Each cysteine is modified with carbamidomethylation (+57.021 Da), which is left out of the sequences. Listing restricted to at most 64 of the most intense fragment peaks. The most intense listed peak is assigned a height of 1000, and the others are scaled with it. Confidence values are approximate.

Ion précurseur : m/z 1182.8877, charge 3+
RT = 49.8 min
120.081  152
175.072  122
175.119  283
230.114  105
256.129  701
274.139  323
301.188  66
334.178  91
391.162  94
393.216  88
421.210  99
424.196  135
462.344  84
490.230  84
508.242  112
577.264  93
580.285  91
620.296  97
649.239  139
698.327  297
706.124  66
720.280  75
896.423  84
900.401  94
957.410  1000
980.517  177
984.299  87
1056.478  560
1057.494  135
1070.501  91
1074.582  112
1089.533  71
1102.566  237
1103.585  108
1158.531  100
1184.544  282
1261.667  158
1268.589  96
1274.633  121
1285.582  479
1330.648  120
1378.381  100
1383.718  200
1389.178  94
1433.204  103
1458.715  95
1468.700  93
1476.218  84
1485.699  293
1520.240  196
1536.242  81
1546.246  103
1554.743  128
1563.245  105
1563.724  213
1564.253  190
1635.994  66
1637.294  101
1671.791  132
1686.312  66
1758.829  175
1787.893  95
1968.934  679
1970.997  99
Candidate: SSVFSSSSTQGVTNHAPLSGESLTQVGSDCYTVR picked at isotope +1
How sure: 90%
PTMs: only the fixed ones; Monoisotopic mass: 3544.6376 Da; Share of listed intensity explained: 64%; Cleavages seen: 18 of 33; Protein's organism: Homo sapiens; Order taken from the database: T9-Q10, G11-A16, P17-L18, G20-E21, S22-L23, S28-D29, C30-V33
Explained peaks: y8 957.410, b3-18 256.129, y18 1968.934, y9 1056.478, y11 1285.582, b3 274.139, y5 698.327, y13 1485.699, y1 175.119, y10 1184.544, y16 1758.829, F immonium 120.081, int TNHA 424.196, y15 1671.791, y30-17(2+) 1554.743, b2 175.072, y24(2+) 1274.633, b5 508.242, y30(2+) 1563.245, int TQ 230.114, b4 421.210, y7 900.401, y26(2+) 1389.178, b6-18 577.264, y13-17 1468.700, int SVF 334.178, a4 393.216, y28(2+) 1476.218, b5-18 490.230, y32(2+) 1686.312

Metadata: Taxonomy: Homo sapiens. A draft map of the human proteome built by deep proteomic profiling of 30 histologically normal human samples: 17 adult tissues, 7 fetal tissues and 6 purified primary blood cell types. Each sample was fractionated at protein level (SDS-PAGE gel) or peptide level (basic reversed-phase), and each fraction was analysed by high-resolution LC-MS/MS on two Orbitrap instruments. Experimental condition: clinical group: histologically normal; time: adult; material: monocytes; extract: basic reversed-phase peptide fractionation; method: basic reversed-phase fractionation, LTQ Orbitrap Elite; fraction: 13. Acquired with HCD fragmentation.